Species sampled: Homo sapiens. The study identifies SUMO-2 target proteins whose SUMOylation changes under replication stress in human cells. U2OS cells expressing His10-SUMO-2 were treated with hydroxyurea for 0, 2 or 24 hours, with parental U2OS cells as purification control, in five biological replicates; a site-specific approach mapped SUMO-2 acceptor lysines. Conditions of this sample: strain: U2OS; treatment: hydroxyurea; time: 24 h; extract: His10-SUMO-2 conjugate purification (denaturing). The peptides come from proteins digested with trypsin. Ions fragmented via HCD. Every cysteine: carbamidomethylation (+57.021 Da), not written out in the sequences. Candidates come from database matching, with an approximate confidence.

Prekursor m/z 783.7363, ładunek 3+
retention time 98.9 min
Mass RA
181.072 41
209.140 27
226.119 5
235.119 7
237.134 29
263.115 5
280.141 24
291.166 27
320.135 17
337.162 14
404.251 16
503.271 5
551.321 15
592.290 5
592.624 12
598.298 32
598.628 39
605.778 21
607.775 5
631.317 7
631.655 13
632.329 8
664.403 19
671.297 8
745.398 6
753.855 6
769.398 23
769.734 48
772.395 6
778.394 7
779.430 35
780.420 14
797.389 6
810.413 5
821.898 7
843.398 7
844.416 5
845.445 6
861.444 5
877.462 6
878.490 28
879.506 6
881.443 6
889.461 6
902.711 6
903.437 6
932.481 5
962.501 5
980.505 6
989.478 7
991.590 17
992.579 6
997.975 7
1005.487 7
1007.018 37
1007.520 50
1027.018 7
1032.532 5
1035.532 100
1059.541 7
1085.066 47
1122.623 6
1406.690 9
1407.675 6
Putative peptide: [Carbamyl]-HVGPSGRFTMNMLVDIFLGSK
Match confidence: 99%
Monoisotopic mass: 2348.1769 Da; Mass error: +4.3 ppm; Cleavages seen: 11 of 20; Taxon: Homo sapiens; Precursor neutral mass: 2348.187 Da
Matched peaks:
1035.532 → y19++
1007.520 → y18++ 13C
1085.066 → y20++
181.072 → b1
1007.018 → y18++
779.430 → y7
291.166 → y3
280.141 → b2
605.778 → b11-NH3++
664.403 → y6
991.590 → y9
404.251 → y4
551.321 → y5
337.162 → b3
671.297 → b12-NH3++
843.398 → b15++
1027.018 → y19-NH3++
877.462 → y15-H2O++
881.443 → b8
1122.623 → y10